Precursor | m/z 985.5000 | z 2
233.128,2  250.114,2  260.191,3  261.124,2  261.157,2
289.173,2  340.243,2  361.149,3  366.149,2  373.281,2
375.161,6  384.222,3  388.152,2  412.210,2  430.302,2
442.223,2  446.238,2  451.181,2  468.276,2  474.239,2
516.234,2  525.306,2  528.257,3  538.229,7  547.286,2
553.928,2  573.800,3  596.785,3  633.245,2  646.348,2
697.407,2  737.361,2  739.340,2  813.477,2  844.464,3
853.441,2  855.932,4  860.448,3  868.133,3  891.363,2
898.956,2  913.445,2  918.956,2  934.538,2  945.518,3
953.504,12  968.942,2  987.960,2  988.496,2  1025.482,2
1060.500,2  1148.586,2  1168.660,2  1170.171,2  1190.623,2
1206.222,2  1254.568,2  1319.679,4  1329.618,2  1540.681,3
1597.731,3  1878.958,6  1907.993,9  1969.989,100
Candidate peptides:
1. M(+15.99)LNYIEQEVIGPDGLIK, carrying a sodium ion in place of a proton (+21.982 Da) at an undetermined site [possible, 40%]
2. something unlisted [possible, 60%]
Peaks accounted for:
233.13	a2
261.12	b2
373.28	y3
430.30	y4
538.23	b4
646.35	y6-H2O
1190.62	y11
1319.68	y12
1540.68	b13
1597.73	b14
1969.99	precursor

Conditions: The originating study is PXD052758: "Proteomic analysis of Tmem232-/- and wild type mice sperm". The origin of the sample is Mus musculus. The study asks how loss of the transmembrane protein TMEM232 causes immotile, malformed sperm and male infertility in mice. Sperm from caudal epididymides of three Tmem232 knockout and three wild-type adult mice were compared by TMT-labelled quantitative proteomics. Experimental condition: material: sperm from caudal epididymis; time: 8 weeks old; multiplexed genotypes: Tmem232 knockout and wild type. enzyme=trypsin. The experiment used timsTOF Pro as its mass spectrometer. Processing: isotope clusters collapsed and converted to charge 1; other peaks left as measured.